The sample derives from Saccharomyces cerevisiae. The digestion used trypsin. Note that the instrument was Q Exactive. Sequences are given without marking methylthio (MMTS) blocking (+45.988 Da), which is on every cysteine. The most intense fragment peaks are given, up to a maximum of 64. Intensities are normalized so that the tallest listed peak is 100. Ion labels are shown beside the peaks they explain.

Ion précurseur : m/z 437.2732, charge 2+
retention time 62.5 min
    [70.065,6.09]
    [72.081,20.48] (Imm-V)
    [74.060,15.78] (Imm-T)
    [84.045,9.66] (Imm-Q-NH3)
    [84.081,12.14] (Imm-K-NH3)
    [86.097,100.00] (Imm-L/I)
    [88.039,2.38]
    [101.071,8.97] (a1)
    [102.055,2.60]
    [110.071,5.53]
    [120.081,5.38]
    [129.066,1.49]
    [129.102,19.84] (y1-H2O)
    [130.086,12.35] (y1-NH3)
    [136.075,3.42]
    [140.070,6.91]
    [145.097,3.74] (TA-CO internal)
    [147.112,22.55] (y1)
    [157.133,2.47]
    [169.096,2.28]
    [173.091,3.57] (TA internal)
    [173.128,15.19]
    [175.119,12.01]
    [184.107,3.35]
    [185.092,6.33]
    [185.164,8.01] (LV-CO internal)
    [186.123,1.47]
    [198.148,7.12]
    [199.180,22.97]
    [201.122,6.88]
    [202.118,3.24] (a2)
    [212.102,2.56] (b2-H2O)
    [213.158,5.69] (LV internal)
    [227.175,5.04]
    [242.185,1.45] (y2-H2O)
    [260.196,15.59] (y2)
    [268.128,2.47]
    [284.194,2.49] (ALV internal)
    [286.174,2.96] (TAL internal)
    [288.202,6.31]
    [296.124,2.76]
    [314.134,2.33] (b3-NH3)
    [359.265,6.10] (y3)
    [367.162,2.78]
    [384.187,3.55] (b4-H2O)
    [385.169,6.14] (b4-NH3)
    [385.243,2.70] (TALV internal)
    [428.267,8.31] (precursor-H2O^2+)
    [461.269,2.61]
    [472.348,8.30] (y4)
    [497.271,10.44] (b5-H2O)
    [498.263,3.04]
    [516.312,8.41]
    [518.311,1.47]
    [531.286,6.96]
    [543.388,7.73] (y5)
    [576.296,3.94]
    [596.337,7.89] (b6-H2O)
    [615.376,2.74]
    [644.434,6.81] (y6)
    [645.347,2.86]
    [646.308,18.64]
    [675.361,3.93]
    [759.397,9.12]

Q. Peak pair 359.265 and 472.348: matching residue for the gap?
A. Observed 113.083, residue mass 113.084, matched to leucine or isoleucine (L/I).

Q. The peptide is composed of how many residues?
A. 8 residues in total.

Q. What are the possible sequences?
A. QTTALVLK 99%

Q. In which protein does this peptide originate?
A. Broad-specificity phosphatase YOR283W (YOR283W, Q12040), residues 78 to 85.

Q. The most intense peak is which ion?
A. The ion Imm-L/I gives the peak at m/z 86.097; it corresponds to the immonium ion of leucine or isoleucine.